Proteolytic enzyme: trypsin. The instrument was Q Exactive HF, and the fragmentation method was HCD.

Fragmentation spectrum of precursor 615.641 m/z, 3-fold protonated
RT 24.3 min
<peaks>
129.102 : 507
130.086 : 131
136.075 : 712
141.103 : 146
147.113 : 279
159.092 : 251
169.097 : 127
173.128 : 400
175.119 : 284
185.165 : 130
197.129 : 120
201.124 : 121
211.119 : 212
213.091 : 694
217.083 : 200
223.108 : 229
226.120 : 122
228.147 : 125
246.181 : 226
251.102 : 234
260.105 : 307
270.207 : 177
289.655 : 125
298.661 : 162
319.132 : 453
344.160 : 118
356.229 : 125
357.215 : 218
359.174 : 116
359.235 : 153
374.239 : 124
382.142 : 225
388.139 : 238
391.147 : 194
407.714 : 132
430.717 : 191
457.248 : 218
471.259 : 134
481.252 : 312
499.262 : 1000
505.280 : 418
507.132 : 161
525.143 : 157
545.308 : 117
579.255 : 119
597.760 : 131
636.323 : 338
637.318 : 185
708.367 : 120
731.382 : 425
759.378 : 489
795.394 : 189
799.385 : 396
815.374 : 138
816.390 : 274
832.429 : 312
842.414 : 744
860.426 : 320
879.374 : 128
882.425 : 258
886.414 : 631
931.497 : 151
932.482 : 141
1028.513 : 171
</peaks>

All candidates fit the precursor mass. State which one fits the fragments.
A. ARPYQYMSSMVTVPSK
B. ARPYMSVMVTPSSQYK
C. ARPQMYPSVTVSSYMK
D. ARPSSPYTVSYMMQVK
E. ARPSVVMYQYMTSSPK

D, ARPSSPYTVSYMMQVK.

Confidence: almost certain
Peak identities:
| m/z | ion |
|---|---|
| 499.262 | b5 |
| 842.414 | b8-H2O |
| 136.075 | imm. Y |
| 886.414 | y7 |
| 129.102 | y1-H2O |
| 759.378 | b7 |
| 731.382 | a7 |
| 505.280 | y4 |
| 173.128 | int(TV-CO) |
| 799.385 | y6 |
| 636.323 | y5 |
| 860.426 | b8 |
| 481.252 | b5-H2O |
| 832.429 | a8 |
| 260.105 | int(MQ) |
| 147.113 | y1 |
| 251.102 | int(SY) |
| 223.108 | int(SY-CO) |
| 246.181 | y2 |
| 382.142 | int(SYM) |
| 357.215 | y3-NH3 |
| 211.119 | b2-NH3 |
| 391.147 | int(MMQ) |
| 430.717 | b8^2 |
| 1028.513 | b10-H2O |
| 298.661 | b6^2 |
| 130.086 | y1-NH3 |
| 356.229 | y3-H2O |
| 228.147 | b2 |
| 289.655 | b6-H2O^2 |
| 374.239 | y3 |
| 201.124 | int(TV) |
| 359.174 | int(MQV) |